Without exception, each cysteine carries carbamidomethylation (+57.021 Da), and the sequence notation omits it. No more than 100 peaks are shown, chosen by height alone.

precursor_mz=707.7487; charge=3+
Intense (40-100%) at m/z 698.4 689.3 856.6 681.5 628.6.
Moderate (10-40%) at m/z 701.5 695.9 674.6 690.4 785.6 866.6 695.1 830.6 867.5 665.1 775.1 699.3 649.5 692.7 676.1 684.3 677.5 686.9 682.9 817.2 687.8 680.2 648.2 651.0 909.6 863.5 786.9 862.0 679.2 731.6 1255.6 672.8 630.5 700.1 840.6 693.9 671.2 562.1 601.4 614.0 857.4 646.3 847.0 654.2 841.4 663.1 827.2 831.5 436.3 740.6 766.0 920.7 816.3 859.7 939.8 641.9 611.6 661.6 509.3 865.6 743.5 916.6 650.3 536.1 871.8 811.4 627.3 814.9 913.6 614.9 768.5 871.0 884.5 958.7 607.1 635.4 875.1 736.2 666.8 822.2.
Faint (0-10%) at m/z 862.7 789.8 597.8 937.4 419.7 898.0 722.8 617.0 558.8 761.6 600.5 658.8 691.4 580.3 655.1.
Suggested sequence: APLKPYPVPTADKILIQEK (confidence 98%)
Modified residues: none; Error: -0.1 ppm; Matched intensity: 11%; Cleavages seen: 6 of 18; Residues the ladder does not order: A1-L3, P5-V8, P9-K13, Q17-K19
Interpreted peaks: 628.6 = y11^2+, 630.5 = y5, 743.5 = y6, 856.6 = y15^2+, 859.7 = b16^2+, 866.6 = b8, 920.7 = y16^2+, 1255.6 = y11

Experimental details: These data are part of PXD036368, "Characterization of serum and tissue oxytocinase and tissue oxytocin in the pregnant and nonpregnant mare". Sample: Equus caballus. The peptides result from digestion with trypsin. Source instrument: Orbitrap Fusion. The fragment scans are low resolution (about ±0.5 m/z).